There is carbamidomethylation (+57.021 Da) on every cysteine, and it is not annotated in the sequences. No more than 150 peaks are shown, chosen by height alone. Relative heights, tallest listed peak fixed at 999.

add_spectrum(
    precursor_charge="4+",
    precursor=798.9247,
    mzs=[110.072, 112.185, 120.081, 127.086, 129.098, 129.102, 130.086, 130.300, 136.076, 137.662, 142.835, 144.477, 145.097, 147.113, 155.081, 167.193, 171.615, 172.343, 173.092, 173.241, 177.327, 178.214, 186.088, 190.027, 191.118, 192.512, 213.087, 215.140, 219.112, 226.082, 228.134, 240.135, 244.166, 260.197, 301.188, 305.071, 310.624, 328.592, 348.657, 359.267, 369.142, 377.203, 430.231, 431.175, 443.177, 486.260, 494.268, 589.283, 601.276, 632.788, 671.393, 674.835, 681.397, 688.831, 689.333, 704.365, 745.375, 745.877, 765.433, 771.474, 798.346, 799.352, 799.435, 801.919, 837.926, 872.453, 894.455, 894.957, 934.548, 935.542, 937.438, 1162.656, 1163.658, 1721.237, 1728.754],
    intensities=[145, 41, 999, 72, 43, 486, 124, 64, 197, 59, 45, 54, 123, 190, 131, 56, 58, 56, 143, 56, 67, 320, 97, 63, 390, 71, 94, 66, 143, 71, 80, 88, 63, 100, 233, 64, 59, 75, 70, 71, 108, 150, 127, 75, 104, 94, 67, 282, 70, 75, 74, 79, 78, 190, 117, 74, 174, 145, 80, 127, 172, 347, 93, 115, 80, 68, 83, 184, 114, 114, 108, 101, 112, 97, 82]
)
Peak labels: no ion series assigned
Peptide call: unidentified
Observed mass: 3191.670 Da

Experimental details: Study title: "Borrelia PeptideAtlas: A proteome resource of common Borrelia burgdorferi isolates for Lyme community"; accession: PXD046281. Source species: Borreliella burgdorferi. Experimental condition: run type: fraction series; strain: B31-5A4; extract: total proteome, high pH reversed-phase fractionation; fraction: fraction 8.